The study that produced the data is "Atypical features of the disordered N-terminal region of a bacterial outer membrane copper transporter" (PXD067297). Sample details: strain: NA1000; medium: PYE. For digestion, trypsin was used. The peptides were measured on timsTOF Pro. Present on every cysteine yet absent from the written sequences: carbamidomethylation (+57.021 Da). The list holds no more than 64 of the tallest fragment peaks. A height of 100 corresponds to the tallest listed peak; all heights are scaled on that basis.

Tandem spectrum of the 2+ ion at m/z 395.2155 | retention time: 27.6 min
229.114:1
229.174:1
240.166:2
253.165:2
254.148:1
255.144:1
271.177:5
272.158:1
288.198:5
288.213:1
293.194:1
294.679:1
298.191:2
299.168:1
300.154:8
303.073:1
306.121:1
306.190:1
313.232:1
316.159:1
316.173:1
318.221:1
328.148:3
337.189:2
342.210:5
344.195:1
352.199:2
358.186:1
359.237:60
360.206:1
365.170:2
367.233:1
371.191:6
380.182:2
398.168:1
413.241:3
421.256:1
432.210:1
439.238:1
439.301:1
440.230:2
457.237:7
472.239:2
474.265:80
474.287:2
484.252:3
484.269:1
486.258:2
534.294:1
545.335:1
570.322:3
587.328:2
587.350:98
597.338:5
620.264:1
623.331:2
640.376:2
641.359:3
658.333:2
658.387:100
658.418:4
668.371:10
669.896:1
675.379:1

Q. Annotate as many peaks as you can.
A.
658.387 y6
587.350 y5
474.265 y4
359.237 y3
300.154 int AID
457.237 y4-NH3
371.191 int AIDA
271.177 y2-NH3
342.210 y3-NH3
288.198 y2
641.359 y6-NH3
413.241 int IDAL
570.322 y5-NH3
640.376 y6-H2O
316.173 b3

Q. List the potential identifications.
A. MAIDALR
Confidence in the match: 0.90
Other possibilities: -

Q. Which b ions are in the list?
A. b3.

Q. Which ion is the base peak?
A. The ion at m/z 658.387 is y6, corresponding to the last 6 residues (AIDALR), charge 1+.

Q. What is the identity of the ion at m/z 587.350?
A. Peak m/z 587.350 -> y5: the last 5 residues (IDALR), charge 1+.